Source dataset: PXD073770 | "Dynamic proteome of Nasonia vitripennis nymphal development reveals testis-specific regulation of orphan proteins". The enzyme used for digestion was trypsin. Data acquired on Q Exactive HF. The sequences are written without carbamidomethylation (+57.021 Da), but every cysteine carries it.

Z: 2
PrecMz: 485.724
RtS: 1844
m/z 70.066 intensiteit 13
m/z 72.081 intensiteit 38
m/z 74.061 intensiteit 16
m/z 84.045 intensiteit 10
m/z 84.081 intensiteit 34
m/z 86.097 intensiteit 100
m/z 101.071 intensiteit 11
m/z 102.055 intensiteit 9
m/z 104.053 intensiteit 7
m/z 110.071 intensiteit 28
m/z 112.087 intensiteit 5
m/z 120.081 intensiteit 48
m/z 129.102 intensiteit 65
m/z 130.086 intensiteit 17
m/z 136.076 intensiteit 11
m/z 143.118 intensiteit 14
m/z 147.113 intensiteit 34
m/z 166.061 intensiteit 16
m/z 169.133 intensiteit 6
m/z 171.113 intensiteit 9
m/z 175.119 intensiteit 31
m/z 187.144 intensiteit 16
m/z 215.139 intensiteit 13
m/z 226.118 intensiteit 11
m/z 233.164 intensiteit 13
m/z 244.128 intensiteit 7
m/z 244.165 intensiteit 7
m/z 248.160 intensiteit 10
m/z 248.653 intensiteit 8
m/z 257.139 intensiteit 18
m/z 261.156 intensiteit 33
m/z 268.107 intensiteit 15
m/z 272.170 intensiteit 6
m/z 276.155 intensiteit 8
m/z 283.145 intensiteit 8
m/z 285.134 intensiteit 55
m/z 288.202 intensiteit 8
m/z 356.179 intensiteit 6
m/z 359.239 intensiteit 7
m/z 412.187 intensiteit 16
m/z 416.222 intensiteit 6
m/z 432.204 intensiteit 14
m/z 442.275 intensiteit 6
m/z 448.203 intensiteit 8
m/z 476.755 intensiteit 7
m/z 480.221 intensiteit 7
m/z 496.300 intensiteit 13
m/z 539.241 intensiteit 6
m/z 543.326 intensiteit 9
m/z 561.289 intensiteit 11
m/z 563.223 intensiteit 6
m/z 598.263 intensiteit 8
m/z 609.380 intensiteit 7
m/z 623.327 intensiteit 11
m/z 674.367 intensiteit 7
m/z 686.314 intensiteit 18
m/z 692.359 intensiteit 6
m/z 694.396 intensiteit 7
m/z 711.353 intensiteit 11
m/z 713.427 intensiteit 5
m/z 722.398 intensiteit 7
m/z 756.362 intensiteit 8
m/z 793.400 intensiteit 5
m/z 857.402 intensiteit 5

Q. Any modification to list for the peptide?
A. No, none.

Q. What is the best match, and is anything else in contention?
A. FHFYDNK
Estimated confidence: near certain, 99%

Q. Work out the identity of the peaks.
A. y1-H2O at 129.102, b2 at 285.134, F immonium at 120.081, y1 at 147.113, K-NH3 immonium at 84.081, y2 at 261.156, H immonium at 110.071, y5 at 686.314, a2 at 257.139, y1-NH3 at 130.086, y6++ at 412.187, b3 at 432.204, Y immonium at 136.076, y2-NH3 at 244.128, internal HFYD at 563.223, y4 at 539.241

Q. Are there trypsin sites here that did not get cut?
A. There are none.

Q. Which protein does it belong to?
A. non-specific serine/threonine protein kinase (A0A7M7LTR7), residues 822 to 828 (shared; other genes: 4).

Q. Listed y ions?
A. y1, y2, y4, y5 and y6.

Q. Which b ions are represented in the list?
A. b2 and b3.